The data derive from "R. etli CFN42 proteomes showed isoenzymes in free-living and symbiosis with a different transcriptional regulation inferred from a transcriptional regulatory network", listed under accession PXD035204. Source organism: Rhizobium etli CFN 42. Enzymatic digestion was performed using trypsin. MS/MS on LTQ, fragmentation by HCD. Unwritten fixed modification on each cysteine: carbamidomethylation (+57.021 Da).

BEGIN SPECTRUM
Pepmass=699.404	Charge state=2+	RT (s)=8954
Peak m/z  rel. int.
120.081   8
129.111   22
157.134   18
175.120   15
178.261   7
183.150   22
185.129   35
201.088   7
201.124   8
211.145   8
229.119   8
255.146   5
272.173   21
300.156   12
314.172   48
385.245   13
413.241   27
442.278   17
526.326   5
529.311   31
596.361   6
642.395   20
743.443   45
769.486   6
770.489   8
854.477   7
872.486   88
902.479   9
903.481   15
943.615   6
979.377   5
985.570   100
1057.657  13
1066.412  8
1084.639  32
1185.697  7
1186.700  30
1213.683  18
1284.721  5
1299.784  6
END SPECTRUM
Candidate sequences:
- LAEVIETLSGLPR 99%
Modified residues: none; Elemental formula: C62H108N16O20; Share of listed intensity explained: 80%; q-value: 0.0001; Taxon: Rhizobium etli; Residues whose order the peaks leave open: G10-L11
Annotated peaks:
a2: 157.134
y1: 175.120
int LP-CO: 183.150
b2: 185.129
int AE: 201.088
int LS: 201.124
int LP: 211.145
int EV: 229.119
y2-NH3: 255.146
y2: 272.173
int AEV: 300.156
b3: 314.172
a4: 385.245
b4: 413.241
y4: 442.278
b5: 526.326
y5: 529.311
y6: 642.395
y7: 743.443
y8-H2O: 854.477
y8: 872.486
y9: 985.570
y10: 1084.639
y11: 1213.683
y12: 1284.721